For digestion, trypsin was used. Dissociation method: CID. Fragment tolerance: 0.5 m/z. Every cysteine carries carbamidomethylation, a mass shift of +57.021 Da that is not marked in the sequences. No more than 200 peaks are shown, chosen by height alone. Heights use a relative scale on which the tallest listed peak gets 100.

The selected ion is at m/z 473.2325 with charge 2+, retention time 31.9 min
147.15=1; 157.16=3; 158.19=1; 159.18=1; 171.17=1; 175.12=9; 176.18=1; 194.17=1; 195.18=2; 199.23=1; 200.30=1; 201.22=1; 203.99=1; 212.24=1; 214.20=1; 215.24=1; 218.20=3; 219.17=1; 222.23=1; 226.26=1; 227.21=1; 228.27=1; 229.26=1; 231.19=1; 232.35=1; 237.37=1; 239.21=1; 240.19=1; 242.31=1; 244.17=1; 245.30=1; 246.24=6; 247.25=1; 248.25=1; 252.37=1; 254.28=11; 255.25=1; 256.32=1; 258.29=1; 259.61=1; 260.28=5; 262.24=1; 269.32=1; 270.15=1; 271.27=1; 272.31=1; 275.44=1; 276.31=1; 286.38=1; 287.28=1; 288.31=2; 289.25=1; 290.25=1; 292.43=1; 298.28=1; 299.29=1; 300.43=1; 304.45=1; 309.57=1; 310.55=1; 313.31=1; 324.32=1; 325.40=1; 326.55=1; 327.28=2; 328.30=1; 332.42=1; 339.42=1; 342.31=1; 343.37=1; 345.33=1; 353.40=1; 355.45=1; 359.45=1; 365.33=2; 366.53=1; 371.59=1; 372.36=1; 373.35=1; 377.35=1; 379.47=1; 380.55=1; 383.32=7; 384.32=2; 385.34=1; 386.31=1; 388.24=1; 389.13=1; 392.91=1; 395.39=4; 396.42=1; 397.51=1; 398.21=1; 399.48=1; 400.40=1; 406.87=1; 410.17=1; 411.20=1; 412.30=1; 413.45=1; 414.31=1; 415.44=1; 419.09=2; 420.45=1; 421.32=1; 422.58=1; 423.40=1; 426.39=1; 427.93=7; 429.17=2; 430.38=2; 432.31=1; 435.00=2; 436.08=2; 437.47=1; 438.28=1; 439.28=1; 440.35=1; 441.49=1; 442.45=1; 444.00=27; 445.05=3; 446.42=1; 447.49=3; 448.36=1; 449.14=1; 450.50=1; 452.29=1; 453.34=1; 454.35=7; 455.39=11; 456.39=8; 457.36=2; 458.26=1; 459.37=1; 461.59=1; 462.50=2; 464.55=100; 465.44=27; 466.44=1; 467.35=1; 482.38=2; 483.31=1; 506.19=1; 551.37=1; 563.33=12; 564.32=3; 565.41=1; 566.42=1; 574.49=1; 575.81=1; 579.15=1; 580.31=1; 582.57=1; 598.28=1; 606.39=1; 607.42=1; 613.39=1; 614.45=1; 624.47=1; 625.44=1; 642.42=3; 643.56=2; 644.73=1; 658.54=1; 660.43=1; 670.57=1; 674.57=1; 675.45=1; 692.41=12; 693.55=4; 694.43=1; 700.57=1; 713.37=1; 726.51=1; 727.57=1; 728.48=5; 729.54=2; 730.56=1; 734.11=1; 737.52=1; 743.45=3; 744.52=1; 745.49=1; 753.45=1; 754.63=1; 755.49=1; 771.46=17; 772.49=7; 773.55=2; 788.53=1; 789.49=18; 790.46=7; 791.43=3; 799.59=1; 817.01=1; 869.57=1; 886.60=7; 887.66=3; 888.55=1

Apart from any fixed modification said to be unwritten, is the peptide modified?
No, none.

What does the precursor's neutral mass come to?
From (m/z − 1.00728) × 2 we get 944.450 Da.

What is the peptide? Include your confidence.
  RPEVCER	99%

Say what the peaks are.
175.12 [y1] | 563.33 [y4] | 692.41 [y5] | 789.49 [y6] | 395.39 [y6^2] | 254.28 [b2] | 383.32 [b3] | 482.38 [b4] | 642.42 [b5] | 771.46 [b6] | 157.16 [y1-18] | 454.35 [a4] | 743.45 [a6] | 464.55 [p-18^2] | 384.32 [b3+i] | 483.31 [b4+i] | 564.32 [y4+i] | 643.56 [b5+i] | 693.55 [y5+i] | 790.46 [y6+i]

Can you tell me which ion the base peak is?
m/z 464.55 = p-18^2; the whole peptide after loss of water.

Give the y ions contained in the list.
y1, y4, y5 and y6.